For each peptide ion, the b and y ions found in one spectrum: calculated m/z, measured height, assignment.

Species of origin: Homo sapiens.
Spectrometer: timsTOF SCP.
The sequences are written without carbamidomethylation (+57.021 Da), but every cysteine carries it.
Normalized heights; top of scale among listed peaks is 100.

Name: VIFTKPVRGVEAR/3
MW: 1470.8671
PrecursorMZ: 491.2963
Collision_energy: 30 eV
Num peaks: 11
246.16 17 y2
442.26 32 y8²⁺
474.27 24 y4
506.31 28 y9²⁺
531.29 20 y5
556.83 35 y10²⁺
630.36 100 y11²⁺
649.39 9 b12²⁺
686.91 46 y12²⁺
687.39 83 y6
883.51 29 y8

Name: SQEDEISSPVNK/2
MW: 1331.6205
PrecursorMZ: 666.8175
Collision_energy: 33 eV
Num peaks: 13
261.16 93 y2
345.14 77 b3
457.28 74 y4
460.17 86 b4
544.31 46 y5
589.21 40 b5
631.34 100 y6
702.29 57 b6
744.43 85 y7
873.47 50 y8
988.49 74 y9
1117.54 72 y10
1186.52 32 b11

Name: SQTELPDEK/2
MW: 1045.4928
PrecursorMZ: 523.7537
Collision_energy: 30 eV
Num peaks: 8
276.16 72 y2
391.18 38 y3
446.19 51 b4
488.24 60 y4
601.32 56 y5
730.36 100 y6
831.41 86 y7
900.39 38 b8

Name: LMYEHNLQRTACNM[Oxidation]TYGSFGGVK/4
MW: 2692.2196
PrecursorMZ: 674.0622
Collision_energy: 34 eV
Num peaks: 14
246.18 60 y2
360.22 31 y4
451.22 31 b7²⁺
507.29 25 y5
515.24 81 b8²⁺
531.75 82 y10²⁺
537.24 64 b4
588.77 52 y11²⁺
594.32 100 y6
674.30 94 b5
889.89 37 b14²⁺
901.42 78 b7
1029.48 48 b8
1050.46 36 b17²⁺

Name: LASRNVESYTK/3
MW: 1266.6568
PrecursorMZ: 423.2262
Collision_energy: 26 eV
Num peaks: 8
411.22 36 y3
429.23 47 b8²⁺
498.26 29 y4
542.28 37 y9²⁺
542.30 4 b5
577.79 100 y10²⁺
627.30 48 y5
641.37 36 b6